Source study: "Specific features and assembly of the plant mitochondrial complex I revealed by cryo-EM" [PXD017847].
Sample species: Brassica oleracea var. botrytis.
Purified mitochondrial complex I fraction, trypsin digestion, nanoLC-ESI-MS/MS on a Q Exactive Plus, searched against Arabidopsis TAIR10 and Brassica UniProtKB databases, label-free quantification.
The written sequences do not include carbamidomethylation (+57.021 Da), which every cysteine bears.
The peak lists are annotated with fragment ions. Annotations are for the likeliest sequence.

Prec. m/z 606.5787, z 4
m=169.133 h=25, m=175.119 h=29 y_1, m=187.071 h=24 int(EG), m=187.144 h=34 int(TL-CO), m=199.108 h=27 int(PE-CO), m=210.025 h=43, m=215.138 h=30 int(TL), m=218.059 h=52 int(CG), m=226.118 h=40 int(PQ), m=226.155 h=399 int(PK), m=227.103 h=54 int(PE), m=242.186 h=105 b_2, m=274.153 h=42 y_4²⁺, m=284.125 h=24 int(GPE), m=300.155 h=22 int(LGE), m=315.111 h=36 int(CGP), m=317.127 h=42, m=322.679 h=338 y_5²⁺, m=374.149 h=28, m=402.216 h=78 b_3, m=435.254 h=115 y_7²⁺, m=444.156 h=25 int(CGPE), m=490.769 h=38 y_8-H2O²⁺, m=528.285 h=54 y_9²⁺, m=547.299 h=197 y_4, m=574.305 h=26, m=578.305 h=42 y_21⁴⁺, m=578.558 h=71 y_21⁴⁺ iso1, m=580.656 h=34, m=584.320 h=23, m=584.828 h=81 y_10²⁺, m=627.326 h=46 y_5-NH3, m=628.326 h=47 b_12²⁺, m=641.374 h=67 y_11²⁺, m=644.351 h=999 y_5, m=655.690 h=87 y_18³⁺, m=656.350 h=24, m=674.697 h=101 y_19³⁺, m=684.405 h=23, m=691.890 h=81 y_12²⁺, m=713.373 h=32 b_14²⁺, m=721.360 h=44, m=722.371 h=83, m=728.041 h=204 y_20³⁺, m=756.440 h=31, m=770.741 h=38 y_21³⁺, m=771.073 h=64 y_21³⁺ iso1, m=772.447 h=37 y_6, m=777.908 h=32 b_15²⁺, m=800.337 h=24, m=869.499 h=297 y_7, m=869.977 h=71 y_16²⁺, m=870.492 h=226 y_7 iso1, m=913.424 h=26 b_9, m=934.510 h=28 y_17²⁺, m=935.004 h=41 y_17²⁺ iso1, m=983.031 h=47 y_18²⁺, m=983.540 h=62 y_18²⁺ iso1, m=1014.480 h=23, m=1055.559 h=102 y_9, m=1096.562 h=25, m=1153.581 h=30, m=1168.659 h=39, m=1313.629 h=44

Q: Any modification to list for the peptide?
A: No, there is none to report.

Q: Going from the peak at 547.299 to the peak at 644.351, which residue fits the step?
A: Gap of 97.052 observed, consistent with residue mass 97.053 for proline (P).

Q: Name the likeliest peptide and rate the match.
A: IKCGPEGGNKTLLGEPKPPQFR, 0.99